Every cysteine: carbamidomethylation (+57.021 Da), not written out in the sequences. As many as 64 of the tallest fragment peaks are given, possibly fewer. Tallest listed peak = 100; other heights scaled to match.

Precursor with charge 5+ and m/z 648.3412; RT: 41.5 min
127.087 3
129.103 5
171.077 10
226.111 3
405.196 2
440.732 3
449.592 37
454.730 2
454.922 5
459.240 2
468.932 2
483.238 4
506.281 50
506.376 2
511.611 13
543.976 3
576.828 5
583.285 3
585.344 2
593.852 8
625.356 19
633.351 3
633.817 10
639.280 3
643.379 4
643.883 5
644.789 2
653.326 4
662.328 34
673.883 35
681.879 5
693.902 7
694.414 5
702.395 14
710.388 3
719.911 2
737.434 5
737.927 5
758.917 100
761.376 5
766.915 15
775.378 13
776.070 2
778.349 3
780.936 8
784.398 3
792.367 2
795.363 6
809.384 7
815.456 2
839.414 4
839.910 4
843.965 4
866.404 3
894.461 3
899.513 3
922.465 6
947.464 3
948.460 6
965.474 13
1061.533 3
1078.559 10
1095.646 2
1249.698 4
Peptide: YRVTYRPASGDGPEQSSTVGGRQTSLVLQK
ID confidence: 90%
Formula: C138H225N43O47; Explained intensity: 20%; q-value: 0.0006; Protein: Collagen alpha-1(XII) chain isoform X1 (COL12A1, A0ABM5GDJ7); Organism: Pogona vitticeps
Matched peaks: y(11)++ (593.852); y(12)++ (643.379); y(13)++ (693.902); y(14)++ (737.434); y(15)++ (780.936); b(11)++ (633.817); b(12)++ (662.328); b(14)++ (775.378); b(15)++ (839.414); y(1)-H2O+ (129.103); y(8)-NH3+ (899.513); y(11)-NH3++ (585.344); b(12)-H2O++ (653.326); y(12)++ iso1 (643.883); b(15)++ iso1 (839.910)

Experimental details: The study covers Anolis carolinensis and Pogona vitticeps. The proteins had been digested by trypsin. Spectra from Orbitrap Exploris 480, fragmentation method HCD.